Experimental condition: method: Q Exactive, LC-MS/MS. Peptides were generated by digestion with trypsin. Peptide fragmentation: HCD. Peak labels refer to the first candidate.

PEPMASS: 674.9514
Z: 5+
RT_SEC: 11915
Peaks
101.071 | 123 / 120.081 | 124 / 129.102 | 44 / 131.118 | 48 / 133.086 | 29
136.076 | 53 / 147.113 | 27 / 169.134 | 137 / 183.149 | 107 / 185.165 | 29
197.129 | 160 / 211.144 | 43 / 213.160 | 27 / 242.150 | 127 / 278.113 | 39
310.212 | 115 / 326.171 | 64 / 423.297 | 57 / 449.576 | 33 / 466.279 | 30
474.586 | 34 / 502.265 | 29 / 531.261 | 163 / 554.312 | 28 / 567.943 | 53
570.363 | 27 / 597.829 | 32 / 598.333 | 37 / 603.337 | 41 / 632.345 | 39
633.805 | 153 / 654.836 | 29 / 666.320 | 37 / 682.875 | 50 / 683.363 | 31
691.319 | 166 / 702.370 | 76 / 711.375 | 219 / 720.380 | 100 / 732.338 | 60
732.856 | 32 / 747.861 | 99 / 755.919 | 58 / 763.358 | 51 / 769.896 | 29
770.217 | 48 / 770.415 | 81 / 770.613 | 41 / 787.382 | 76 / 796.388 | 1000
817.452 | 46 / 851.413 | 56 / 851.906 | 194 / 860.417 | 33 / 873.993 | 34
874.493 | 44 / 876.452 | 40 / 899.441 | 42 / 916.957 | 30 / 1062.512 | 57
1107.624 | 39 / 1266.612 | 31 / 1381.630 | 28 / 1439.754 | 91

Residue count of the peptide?
30 residues in total.

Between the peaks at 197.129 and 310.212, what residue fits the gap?
The match is leucine or isoleucine (L/I): gap 113.083, residue mass 113.084.

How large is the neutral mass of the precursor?
The calculation (m/z − 1.00728) × 5 returns 3369.721 Da.

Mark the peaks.
y1+ at 147.113, y3+ at 466.279, y4+ at 603.337, y6+ at 876.452, y8+ at 1062.512, y10+ at 1266.612, y10++ at 633.805, y11+ at 1381.630, y11++ at 691.319, y12++ at 747.861, y13++ at 796.388, y13+++ at 531.261, y14++ at 860.417, y15++ at 916.957, b2+ at 197.129, b3+ at 310.212, b4+ at 423.297, b5+ at 570.363, b10+ at 1107.624, b10++ at 554.312, b11++ at 597.829, b14+ at 1439.754, b14++ at 720.380, y1-H2O+ at 129.102, y13-H2O++ at 787.382, y14-H2O++ at 851.413, y14-NH3++ at 851.906, b12-H2O++ at 632.345, b14-H2O++ at 711.375, b16-H2O++ at 817.452, a2+ at 169.134, internal PL-CO at 183.149, internal VL-CO at 185.165, internal PL at 211.144, internal VL at 213.160, internal LQ at 242.150, internal PLD at 326.171, Q immonium at 101.071, F immonium at 120.081, Y immonium at 136.076, b11++ M+1 at 598.333

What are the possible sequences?
1. PVLLFLTHGESSTGVLQPLDGFGELC(cam)HRYK (confidence 99%)

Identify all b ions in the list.
b2, b3, b4, b5, b10, b11 and b14.

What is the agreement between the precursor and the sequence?
Theoretical m/z = 674.9509, thus error = +0.8 ppm.

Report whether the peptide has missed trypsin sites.
Yes: after R28 (1 in all).